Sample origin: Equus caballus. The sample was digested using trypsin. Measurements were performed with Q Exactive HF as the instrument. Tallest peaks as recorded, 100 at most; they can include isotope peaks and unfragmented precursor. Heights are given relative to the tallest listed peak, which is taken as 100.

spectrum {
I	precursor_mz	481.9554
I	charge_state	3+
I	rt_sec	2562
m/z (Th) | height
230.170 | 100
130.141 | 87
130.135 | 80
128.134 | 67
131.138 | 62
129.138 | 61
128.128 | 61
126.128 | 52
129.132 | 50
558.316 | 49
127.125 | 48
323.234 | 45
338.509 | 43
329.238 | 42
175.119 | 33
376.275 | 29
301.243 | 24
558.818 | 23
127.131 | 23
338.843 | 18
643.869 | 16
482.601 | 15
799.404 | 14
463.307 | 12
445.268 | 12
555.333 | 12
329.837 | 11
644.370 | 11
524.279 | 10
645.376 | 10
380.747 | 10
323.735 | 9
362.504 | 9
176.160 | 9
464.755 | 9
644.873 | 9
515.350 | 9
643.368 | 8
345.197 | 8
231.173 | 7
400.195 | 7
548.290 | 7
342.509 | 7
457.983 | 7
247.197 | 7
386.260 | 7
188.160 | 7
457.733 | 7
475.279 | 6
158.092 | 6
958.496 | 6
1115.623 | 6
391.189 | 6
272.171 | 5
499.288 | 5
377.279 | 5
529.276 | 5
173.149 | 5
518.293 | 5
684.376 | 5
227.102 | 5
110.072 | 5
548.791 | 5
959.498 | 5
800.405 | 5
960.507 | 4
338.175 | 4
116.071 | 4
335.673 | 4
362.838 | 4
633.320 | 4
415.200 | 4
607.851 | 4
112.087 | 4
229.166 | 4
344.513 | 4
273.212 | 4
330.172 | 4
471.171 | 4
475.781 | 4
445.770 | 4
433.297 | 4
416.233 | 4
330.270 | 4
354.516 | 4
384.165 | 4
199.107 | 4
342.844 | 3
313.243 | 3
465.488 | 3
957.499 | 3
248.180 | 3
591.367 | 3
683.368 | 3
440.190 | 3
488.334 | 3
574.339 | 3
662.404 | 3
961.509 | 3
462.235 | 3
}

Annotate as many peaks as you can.
175.119: y1+
323.234: y3++
380.747: y4++
445.268: y5++
1115.623: y7+
558.316: y7++
329.238: b1+
555.333: b3+
684.376: b4+
799.404: b5+
158.092: y1-NH3+
515.350: y2-NH3+
301.243: a1+
471.171: int. PEED
112.087: imm. R-NH3
230.170: cleaved tag
126.128: tag reporter
127.125: tag reporter
127.131: tag reporter
128.128: tag reporter
128.134: tag reporter
129.132: tag reporter
129.138: tag reporter
130.135: tag reporter
130.141: tag reporter
131.138: tag reporter
231.173: cleaved tag 13C
323.735: y3++ 13C
445.770: y5++ 13C
558.818: y7++ 13C
800.405: b5+ 13C

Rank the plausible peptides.
1. [TMT6plex]-VPEEDLK[TMT6plex]R [firm, 99%]

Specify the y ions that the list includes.
y1, y3, y4, y5 and y7.

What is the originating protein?
T-complex protein 1 subunit eta (CCT7, A0A9L0R3C5), residues 339 to 346; it is shared, with other genes numbering 1.